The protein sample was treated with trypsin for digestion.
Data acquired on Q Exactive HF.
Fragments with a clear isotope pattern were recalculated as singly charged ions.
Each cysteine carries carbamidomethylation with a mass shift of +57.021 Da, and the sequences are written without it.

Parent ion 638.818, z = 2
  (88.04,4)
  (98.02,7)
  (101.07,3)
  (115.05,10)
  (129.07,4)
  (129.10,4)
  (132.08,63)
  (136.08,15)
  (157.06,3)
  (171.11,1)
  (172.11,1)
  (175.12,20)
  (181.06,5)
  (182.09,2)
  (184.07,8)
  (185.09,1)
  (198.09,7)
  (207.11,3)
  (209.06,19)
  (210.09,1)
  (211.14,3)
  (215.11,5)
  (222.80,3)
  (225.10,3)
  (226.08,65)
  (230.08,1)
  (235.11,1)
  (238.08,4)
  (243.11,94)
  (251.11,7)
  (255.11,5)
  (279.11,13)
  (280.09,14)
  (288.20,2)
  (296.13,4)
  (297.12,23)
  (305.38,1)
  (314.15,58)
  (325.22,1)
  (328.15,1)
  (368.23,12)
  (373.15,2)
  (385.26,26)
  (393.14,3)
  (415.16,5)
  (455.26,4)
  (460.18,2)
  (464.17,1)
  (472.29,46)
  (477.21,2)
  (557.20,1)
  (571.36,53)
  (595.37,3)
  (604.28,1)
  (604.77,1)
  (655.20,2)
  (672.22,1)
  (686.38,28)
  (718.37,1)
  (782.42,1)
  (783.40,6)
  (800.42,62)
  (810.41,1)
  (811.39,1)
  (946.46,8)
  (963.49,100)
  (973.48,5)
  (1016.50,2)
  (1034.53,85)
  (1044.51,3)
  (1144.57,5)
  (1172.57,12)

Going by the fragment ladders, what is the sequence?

The uncharged mass of the precursor at m/z 638.818 (2+) is 1275.621 Da.

y ladder from the C-terminus, baseline water + proton = 19.018:
y1 175.12: +156.10 = R
y2 288.20: +113.08 = L/I
y3 385.26: +97.06 = P
y4 472.29: +87.03 = S
y5 571.36: +99.07 = V
y6 686.38: +115.02 = D
y7 800.42: +114.04 = N
y8 963.49: +163.07 = Y
y9 1034.53: +71.04 = A
From the final y ion to the whole peptide (MH+): 242.10 = a gap that may be N + Q (this step gives no order)

b series, N-terminal end first, starting from the mass of a proton (1.007):
b2 243.11: +242.10 = a gap that may be N + Q (this step gives no order)
b3 314.15: +71.04 = A
b4 477.21: +163.06 = Y

Result: <gap 242.10>AYNDVSPLR, incomplete where a mass is shown. L is written for L/I.

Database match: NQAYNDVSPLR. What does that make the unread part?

242.10 Da is NQ, whose residues add up to 242.102.
The whole peptide comes to 1275.621 Da, against 1275.621 measured.

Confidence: high
Peak identities: 88.04: immonium D, 101.07: immonium Q, 136.08: immonium Y, 175.12: y1, 185.09: internal-SP, 207.11: internal-AY-CO, 211.14: internal-PL, 215.11: a2, 225.10: b2-H2O, 226.08: b2-NH3, 230.08: internal-ND, 235.11: internal-AY, 243.11: b2, 288.20: y2, 296.13: b3-H2O, 297.12: b3-NH3, 314.15: b3, 368.23: y3-NH3, 385.26: y3, 393.14: internal-YND, 455.26: y4-NH3, 460.18: b4-NH3, 464.17: internal-AYND, 472.29: y4, 477.21: b4, 571.36: y5, 686.38: y6, 782.42: y7-H2O, 783.40: y7-NH3, 800.42: y7, 946.46: y8-NH3, 963.49: y8, 1034.53: y9, 1144.57: y10-H2O